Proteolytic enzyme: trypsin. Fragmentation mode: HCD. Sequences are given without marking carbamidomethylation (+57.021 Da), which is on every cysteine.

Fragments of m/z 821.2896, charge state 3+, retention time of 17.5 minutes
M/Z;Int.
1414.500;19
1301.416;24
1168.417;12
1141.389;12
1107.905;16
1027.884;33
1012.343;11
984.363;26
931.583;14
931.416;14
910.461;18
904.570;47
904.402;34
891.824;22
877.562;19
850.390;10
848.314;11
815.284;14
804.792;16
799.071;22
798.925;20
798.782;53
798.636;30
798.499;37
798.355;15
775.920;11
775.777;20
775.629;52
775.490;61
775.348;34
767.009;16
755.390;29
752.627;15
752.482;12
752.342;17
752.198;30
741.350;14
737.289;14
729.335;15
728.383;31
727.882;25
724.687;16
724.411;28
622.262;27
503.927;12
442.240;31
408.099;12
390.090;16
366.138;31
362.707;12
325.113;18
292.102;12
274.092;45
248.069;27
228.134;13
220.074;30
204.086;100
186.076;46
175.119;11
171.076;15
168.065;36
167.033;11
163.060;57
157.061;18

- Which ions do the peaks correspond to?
  175.12	y1 +R
622.26	y5
737.29	y6 +D
1012.34	y8 +CD
1141.39	y9 +E
1301.42	y10 +C
1414.50	y11 +L
804.79	y13++ +GH
848.31	y14++ +S
891.82	y15++ +S
984.36	y17++ +GQ
1027.88	y18++ +S
1107.91	y19++ +C
248.07	b2 +CS
408.10	b3 +C
390.09	b3-H2O
220.07	a2
815.28	parent-H2O+++

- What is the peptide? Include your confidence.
  * CSCSGQSSGHLCECDDASCER | secure, 99%

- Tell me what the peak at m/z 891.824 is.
  At m/z 891.824 the ion is y15++, which denotes the last 15 residues (SSGHLCECDDASCER), charge 2+.

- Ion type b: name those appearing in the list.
  b2 and b3.

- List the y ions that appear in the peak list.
  y1, y5, y6, y8, y9, y10, y11, y13, y14, y15, y17, y18 and y19.

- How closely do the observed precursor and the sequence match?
  The error is +0.5 ppm relative to the theoretical m/z of 821.2892.